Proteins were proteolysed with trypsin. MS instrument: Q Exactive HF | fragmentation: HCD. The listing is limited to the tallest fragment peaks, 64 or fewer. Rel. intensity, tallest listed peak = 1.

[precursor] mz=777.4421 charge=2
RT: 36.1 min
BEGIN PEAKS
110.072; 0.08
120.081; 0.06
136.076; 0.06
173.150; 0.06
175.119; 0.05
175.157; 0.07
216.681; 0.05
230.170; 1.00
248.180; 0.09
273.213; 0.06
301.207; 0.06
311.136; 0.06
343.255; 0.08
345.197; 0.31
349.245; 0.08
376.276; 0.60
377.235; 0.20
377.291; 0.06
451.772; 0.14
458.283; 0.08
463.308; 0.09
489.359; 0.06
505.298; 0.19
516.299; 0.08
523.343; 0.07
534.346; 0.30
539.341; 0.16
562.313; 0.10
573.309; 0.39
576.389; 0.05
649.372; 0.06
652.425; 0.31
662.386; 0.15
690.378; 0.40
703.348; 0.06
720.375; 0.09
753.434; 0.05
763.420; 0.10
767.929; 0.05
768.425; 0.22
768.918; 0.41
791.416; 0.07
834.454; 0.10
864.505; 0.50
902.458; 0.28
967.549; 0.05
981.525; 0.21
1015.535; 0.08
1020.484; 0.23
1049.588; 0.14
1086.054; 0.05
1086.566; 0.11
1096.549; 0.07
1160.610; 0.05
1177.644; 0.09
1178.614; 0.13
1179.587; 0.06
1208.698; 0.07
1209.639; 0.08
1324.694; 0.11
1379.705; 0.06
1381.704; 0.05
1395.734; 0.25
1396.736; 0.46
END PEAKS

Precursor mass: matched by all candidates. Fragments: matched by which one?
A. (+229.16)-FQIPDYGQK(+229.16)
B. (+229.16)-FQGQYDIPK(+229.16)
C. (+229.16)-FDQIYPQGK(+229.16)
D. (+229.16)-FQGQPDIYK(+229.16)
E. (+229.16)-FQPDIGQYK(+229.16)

Select D ((+229.16)-FQGQPDIYK(+229.16)). The counts of b and y ions that match are 6 for A, 9 for B, 4 for C, 13 for D and 8 for E.

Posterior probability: 0.99
Interpreted peaks:
- 120.081: imm F
- 136.076: imm Y
- 230.170: cleaved tag
- 349.245: a1
- 376.276: y1
- 377.235: b1
- 505.298: b2
- 539.341: y2
- 562.313: b3
- 652.425: y3
- 662.386: a4
- 690.378: b4
- 864.505: y5
- 902.458: b6
- 1015.535: b7
- 1049.588: y7
- 1177.644: y8
- 1178.614: b8